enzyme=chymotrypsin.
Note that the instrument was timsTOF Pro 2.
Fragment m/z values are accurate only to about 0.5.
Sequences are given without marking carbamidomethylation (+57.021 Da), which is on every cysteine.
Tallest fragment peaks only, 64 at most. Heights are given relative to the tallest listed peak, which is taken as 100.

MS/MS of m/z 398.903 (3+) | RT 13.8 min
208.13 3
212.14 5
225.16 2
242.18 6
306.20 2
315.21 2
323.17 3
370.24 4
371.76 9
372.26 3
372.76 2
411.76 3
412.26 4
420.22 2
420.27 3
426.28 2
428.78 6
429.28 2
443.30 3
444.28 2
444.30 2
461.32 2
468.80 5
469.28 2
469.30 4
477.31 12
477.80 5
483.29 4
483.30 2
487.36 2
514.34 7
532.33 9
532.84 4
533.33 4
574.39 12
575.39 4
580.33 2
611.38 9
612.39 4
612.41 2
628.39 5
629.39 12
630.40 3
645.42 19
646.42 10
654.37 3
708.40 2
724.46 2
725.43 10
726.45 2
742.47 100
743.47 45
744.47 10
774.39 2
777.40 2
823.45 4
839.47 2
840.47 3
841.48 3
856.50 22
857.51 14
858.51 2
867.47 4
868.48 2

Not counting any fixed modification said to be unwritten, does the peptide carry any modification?
No, none to report.

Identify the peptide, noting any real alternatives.
LQPNPASRAKL
Probability: 99%
Not ruled out: none in contention

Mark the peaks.
mz,ion
323.17,y6^2
371.76,y7^2
428.78,y8^2
477.31,y9^2
574.39,y5
575.39,y5 isotope
628.39,y6-NH3
645.42,y6
646.42,y6 isotope
708.40,b7
725.43,y7-NH3
726.45,y7-NH3 isotope
742.47,y7
743.47,y7 isotope
856.50,y8
857.51,y8 isotope

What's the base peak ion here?
For m/z 742.47, the assignment is y7: the last 7 residues (PASRAKL), charge 1+.